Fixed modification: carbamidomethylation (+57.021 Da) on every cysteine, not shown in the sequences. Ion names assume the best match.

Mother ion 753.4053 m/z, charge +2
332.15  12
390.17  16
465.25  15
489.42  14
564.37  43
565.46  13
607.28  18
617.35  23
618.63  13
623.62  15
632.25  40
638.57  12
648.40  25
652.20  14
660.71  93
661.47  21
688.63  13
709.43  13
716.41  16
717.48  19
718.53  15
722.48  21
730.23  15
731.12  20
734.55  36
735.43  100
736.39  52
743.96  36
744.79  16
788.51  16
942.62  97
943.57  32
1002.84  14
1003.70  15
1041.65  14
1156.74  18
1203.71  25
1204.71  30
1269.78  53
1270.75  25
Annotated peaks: b4 at 465.25 | b5 at 564.37 | b5+i at 565.46 | b6 at 661.47 | p-18^2 at 743.96 | y9 at 942.62 | y9+i at 943.57 | y10 at 1041.65 | y11 at 1156.74 | y12 at 1269.78 | y12+i at 1270.75
Rank 1: HVLDVPDANVTVAR
Confidence: 90%
Modifications: none
Chemical formula: C65H108N20O21
Mass error: -2.5 ppm
Matched intensity: 34%
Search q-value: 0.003
Protein: Phosphoribosylaminoimidazole-succinocarboxamide synthase (purC, Q1DAL4)
Taxon: Myxococcus xanthus
Precursor neutral mass: 1504.796 Da
Order not fixed by the main ion series: H1-V2, D7-R14

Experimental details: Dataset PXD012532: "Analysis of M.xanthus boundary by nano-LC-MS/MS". The sample is from Myxococcus xanthus DK 1622. Recorded for this sample: strain: DK1622; material: colony cells from interaction zone; medium: CTT agar (1.5%); pairing: wild type with wild type (non-boundary); genotype: wild type. Digestion: trypsin. Fragmentation: CID; instrument: LTQ Orbitrap Velos. Fragments were measured at unit resolution, so match them within 0.5 m/z.